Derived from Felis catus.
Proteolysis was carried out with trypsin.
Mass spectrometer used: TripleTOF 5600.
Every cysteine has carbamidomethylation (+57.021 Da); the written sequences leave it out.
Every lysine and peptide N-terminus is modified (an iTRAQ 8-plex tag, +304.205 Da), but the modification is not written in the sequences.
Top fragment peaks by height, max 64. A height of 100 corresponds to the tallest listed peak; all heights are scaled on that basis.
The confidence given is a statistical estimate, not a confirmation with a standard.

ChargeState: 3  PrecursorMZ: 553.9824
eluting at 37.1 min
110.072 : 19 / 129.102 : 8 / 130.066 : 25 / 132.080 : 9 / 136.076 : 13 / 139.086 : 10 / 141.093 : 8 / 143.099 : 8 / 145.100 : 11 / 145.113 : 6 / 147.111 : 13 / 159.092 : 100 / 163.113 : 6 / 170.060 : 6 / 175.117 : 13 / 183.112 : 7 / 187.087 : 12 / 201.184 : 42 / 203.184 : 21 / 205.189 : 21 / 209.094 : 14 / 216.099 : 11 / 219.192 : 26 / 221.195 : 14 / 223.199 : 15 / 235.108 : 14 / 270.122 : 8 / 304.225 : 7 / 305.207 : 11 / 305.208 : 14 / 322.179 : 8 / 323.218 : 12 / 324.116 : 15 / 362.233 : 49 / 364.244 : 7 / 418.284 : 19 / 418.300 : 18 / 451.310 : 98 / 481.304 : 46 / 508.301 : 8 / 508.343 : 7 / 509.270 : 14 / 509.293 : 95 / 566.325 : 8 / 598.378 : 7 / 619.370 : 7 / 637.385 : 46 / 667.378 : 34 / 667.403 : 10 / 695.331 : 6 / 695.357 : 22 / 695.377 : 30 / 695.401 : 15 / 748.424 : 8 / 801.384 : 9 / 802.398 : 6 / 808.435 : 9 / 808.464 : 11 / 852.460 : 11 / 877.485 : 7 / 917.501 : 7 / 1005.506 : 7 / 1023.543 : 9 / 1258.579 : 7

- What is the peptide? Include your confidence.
  GFWLSQWK (confident, 99%)

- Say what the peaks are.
  451.31 y1, 637.39 y2, 852.46 y4, 362.23 b1, 509.29 b2, 695.38 b3, 808.46 b4, 1023.54 b6, 748.42 y3-NH3, 877.49 b5-H2O, 481.30 a2, 667.38 a3, 159.09 Imm-W, 305.21 cleaved tag

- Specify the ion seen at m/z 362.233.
  The peak at m/z 362.233 belongs to b1, i.e. the first residue (G), charge 1+.

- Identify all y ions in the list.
  y1, y2 and y4.

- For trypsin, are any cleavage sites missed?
  No, none.